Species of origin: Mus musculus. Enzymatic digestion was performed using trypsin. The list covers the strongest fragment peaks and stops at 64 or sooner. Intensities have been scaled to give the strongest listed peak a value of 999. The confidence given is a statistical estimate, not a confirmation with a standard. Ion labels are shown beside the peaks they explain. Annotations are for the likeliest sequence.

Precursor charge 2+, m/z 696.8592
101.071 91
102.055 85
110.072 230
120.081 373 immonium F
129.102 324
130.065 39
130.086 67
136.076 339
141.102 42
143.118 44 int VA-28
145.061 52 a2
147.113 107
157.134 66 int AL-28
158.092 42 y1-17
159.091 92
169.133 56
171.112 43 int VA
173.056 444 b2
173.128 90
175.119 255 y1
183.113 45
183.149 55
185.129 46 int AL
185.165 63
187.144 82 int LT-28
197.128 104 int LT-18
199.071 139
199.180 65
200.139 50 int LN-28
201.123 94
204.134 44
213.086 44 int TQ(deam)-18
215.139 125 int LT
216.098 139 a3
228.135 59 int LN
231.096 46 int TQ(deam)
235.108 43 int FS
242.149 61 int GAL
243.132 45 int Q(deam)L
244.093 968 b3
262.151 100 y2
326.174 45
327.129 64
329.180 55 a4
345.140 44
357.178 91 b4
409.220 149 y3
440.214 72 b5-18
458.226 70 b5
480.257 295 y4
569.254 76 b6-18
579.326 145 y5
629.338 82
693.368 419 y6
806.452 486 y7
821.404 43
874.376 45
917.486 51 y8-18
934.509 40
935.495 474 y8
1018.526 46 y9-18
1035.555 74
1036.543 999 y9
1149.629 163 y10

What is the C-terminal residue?
R, arginine.

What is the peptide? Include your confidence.
DGALTQ(deam)LNVAFSR
Match probability: 99%

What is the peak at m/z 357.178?
m/z 357.178 is identified as b4, representing the first 4 residues (DGAL), charge 1+.

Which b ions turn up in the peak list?
b2, b3, b4 and b5.

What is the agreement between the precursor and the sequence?
Since the calculated m/z is 696.8595, the error works out to -0.5 ppm.